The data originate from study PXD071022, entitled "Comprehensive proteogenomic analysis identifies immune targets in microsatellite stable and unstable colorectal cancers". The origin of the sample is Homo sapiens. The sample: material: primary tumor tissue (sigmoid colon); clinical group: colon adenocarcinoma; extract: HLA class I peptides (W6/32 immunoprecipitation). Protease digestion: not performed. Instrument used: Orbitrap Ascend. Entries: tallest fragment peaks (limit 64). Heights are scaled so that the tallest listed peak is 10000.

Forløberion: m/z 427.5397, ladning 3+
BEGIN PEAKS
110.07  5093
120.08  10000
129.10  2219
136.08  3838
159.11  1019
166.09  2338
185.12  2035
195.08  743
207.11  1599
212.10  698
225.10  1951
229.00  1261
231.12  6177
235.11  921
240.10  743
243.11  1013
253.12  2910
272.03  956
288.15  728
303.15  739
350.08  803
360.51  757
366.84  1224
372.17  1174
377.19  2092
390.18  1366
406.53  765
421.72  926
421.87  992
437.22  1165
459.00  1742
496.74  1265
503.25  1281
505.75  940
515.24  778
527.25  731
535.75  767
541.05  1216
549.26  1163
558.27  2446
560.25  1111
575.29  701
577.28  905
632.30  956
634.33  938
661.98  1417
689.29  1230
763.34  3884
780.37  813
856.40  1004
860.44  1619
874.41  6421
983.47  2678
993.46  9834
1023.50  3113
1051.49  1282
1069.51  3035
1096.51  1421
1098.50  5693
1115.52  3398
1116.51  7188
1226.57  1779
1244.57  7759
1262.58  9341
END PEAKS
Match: QEYREGKHSF - firm, 99%
Formula: C56H81N17O18
Calculated monoisotopic mass: 1279.5945 Da
Error: +2.1 ppm
Matched intensity: 46%
Bonds covered: 8 of 9
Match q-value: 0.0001
Precursor neutral mass: 1279.597 Da
Ion assignments:
m/z 166.09: y1
m/z 253.12: y2
m/z 390.18: y3
m/z 575.29: y5
m/z 288.15: y5++
m/z 860.44: y7
m/z 1023.50: y8
m/z 577.28: b4
m/z 763.34: b6
m/z 1115.52: b9
m/z 558.27: b9++
m/z 235.11: y2-H2O
m/z 372.17: y3-H2O
m/z 421.72: y7-H2O++
m/z 503.25: y8-H2O++
m/z 240.10: b2-H2O
m/z 560.25: b4-NH3
m/z 689.29: b5-NH3
m/z 874.41: b7-NH3
m/z 437.22: b7-H2O++
m/z 505.75: b8-H2O++
m/z 1098.50: b9-NH3
m/z 549.26: b9-H2O++
m/z 421.87: precursor-NH3+++
m/z 225.10: internal HS
m/z 110.07: imm. H
m/z 120.08: imm. F
m/z 136.08: imm. Y